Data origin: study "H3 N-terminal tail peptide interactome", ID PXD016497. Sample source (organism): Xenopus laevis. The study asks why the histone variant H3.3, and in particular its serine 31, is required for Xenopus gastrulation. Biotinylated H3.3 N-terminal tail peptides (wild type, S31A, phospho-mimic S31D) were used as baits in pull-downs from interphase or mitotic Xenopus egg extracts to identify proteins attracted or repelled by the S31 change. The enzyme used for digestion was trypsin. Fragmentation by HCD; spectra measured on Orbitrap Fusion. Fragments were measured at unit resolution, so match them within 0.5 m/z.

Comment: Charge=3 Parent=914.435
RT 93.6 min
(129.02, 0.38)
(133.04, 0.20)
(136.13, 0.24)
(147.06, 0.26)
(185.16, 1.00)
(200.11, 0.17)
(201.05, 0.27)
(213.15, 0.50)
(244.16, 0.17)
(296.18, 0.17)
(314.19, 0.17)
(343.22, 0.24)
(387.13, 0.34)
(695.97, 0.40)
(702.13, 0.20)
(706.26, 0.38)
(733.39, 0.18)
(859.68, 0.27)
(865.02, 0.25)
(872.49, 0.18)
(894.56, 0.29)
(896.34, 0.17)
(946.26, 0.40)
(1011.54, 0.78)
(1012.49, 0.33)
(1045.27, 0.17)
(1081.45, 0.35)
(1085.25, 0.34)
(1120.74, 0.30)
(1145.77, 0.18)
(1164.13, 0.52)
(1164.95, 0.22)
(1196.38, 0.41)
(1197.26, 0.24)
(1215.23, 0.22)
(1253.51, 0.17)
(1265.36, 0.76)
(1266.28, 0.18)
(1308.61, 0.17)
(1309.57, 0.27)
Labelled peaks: 129.02 y1-H2O+, 136.13 immonium Y, 147.06 y1+, 185.16 a2+, 213.15 b2+, 296.18 b3-H2O+, 314.19 b3+, 695.97 y12++, 733.39 y7+, 894.56 y16++, 946.26 y17++, 1011.54 y9+ or y18++, 1085.25 y19++, 1120.74 y20++, 1164.13 y21++, 1253.51 y11+, 1265.36 y23++
Possible peptides: {"LVTTSAFMCNSPVHEIYDGIGEMVK": "99%"}
Elemental formula: C120H189N29O38S3
Explained intensity: 55%
Cleavages seen: 11 of 24
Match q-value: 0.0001